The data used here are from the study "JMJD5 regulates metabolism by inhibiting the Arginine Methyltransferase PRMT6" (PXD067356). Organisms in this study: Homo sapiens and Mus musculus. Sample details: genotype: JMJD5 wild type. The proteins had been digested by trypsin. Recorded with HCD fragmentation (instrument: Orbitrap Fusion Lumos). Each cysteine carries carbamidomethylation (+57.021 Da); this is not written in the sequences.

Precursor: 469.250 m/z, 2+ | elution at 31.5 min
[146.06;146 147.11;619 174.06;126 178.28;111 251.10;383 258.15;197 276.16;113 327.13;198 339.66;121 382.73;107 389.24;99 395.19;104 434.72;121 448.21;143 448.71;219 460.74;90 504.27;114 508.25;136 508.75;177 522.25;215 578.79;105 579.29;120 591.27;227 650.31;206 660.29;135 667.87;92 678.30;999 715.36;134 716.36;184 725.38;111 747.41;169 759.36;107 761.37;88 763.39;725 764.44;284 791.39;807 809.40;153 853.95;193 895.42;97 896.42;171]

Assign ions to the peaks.
a1+	146.06
y1+	147.11
b1+	174.06
b5++	339.66
y6++	382.73
precursor-NH3++	460.74
b4+	591.27
a5+	650.31
b5-H2O+	660.29
b5+	678.30
y6-NH3+	747.41
a6+	763.39
y6+	764.44
b6+	791.39

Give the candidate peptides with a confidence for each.
[Acetyl]-MFRNSLK
ID confidence: 0.95
Probably mixed in: DYSHVRHFLPNDLEK (4+), giving y2+ 276.16, y3+ 389.24, y4+ 504.27, y6+ 715.36, b7+ 895.42